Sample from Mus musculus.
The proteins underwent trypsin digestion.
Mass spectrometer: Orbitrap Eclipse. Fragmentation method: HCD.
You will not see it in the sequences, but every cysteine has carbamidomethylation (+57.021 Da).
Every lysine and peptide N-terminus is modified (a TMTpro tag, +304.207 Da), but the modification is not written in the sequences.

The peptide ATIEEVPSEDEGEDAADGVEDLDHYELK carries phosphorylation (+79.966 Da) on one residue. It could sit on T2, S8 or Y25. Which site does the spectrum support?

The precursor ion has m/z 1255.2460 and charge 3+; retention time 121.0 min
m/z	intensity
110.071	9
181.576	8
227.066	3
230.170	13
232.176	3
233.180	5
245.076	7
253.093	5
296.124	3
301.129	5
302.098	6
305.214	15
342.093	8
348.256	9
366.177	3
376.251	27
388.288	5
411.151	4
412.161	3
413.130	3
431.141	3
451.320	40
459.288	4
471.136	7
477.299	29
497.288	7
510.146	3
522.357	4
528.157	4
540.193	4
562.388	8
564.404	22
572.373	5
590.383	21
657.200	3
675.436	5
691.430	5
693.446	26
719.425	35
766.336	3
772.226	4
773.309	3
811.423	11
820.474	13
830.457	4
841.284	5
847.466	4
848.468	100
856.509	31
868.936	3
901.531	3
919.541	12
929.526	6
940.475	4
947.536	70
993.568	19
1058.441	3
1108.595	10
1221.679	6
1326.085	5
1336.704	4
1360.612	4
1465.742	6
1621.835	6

Checked against b4 at 719.425, b5 at 848.468 and b6 at 947.536: S8 fits, no fit for T2. For y11++ at 811.423, y4 at 856.509 and y5 at 993.568, S8 gives a match and placement on Y25 gives none. The modification is placed on S8, which gives ATIEEVPS(ph)EDEGEDAADGVEDLDHYELK.

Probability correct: 99%
Peak annotations:
848.468,b5
947.536,b6
451.320,y1
719.425,b4
856.509,y4
477.299,b2
376.251,b1
693.446,y3
564.404,y2
590.383,b3
993.568,y5
305.214,tag ion
820.474,a5
919.541,a6
811.423,y11++
1108.595,y6
110.071,H immonium
348.256,a1
562.388,a3
497.288,y5++
245.076,int(ED)
1221.679,y7
1465.742,y9
929.526,b6-H2O
1621.835,y11
302.098,int(DEG)
572.373,b3-H2O
253.093,int(DH)
675.436,y3-H2O
301.129,int(HY)
691.430,a4
1336.704,y8
459.288,b2-H2O
830.457,b5-H2O
868.936,y12++
227.066,int(ED-H2O)
366.177,int(LDH)
431.141,int(EDEG)